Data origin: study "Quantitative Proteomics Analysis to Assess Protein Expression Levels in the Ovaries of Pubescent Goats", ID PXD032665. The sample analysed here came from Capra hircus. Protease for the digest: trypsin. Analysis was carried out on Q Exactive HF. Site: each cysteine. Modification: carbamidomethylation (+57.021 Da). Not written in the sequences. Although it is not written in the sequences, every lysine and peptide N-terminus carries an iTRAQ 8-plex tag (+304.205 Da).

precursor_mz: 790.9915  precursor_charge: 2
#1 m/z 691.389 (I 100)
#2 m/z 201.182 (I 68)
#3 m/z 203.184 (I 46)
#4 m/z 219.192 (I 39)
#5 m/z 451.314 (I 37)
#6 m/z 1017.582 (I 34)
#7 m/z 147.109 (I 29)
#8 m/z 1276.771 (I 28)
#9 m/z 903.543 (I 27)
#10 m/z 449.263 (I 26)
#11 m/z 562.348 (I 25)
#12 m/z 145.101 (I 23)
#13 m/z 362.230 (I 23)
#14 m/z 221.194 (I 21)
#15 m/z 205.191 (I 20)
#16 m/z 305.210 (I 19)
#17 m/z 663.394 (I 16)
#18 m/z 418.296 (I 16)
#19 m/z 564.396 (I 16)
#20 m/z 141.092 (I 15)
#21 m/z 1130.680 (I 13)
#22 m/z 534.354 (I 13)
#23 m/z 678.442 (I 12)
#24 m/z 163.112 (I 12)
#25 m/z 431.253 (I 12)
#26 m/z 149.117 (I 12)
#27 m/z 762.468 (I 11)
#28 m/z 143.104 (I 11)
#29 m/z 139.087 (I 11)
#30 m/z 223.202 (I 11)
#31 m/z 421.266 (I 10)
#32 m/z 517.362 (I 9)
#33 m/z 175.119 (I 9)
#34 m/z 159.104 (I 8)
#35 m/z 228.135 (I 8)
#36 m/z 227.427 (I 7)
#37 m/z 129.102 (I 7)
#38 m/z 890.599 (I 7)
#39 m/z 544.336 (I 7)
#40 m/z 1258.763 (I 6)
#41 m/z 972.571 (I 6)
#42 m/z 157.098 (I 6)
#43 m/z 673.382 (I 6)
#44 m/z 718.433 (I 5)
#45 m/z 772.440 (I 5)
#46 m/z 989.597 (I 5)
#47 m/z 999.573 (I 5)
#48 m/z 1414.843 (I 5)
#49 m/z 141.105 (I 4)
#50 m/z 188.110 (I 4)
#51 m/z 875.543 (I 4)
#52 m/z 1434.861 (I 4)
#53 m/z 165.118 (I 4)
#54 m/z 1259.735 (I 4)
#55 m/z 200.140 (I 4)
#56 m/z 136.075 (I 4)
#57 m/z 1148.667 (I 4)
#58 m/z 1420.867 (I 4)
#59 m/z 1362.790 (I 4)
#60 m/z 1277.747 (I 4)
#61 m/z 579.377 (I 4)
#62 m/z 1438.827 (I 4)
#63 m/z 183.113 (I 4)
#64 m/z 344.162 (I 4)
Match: GSLEVLNLK, 99%
Molecular formula: C57[13C]14H125N17[15N]2O20 | Theoretical neutral mass: 1579.9759 Da | Error: -4.7 ppm | Bond coverage: 7 of 8 | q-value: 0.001 | From protein: Ribosome maturation protein SBDS (SBDS, A0A452G9T7) | Protein's organism: Capra hircus | Precursor neutral mass: 1579.968 Da
Annotated peaks:
- int. LN-CO, 200.140
- int. LN, 228.135
- tag ion, 305.210
- b1, 362.230
- a2, 421.266
- b2-H2O, 431.253
- b2, 449.263
- y1, 451.314
- a3, 534.354
- b3-H2O, 544.336
- b3, 562.348
- y2, 564.396
- a4, 663.394
- b4-H2O, 673.382
- y3, 678.442
- b4, 691.389
- b5-H2O, 772.440
- a6, 875.543
- y5, 890.599
- b6, 903.543
- b7-H2O, 999.573
- b7, 1017.582
- b8, 1130.680